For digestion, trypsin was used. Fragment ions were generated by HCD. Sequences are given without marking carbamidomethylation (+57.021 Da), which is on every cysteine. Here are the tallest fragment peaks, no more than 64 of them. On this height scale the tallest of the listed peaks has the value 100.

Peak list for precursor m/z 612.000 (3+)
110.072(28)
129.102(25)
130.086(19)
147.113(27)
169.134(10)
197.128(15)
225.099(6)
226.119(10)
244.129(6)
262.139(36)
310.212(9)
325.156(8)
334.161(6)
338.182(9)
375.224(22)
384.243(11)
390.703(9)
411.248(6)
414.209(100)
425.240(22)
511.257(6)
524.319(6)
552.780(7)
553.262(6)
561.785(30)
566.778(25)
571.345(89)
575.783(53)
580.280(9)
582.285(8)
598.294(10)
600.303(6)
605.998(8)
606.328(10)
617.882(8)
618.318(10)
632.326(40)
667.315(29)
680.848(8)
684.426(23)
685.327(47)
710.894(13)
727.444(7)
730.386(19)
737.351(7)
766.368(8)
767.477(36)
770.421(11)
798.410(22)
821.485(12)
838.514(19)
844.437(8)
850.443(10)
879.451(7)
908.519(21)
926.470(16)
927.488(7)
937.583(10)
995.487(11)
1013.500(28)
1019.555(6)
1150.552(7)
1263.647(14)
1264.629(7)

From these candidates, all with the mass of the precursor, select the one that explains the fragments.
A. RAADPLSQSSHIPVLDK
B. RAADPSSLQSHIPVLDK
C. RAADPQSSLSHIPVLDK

Answer: B
Matches (b and y ions) = 20 for A, 23 for B and 20 for C.

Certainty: 0.99
Ions assigned:
mz,ion
110.07,H immonium
129.10,y1-H2O
130.09,y1-NH3
147.11,y1
169.13,internal PV-CO
197.13,internal PV
225.10,internal SH
244.13,y2-H2O
262.14,y2
310.21,internal IPV
334.16,b7-H2O(2+)
338.18,internal SHI
375.22,y3
390.70,b8-H2O(2+)
411.25,y7(2+)
414.21,b4
425.24,internal PVLD
511.26,b5
566.78,b11-H2O(2+)
571.35,y5
575.78,b11(2+)
580.28,b6-H2O
598.29,b6
606.00,prec-H2O(3+)
606.33,prec-NH3(3+)
632.33,b12(2+)
667.32,b7-H2O
680.85,b13(2+)
684.43,y6
685.33,b7
710.89,y13(2+)
730.39,b14(2+)
798.41,b8
821.49,y7
844.44,b16(2+)
908.52,y8
926.47,b9
995.49,b10-H2O
1013.50,b10
1019.56,y9-NH3
1150.55,b11
1263.65,b12
Further peaks fit a co-eluting peptide: QETAVAPSLVAPALNKPK (3+), giving b6 600.30, y7 767.48, y8 838.51, y9 937.58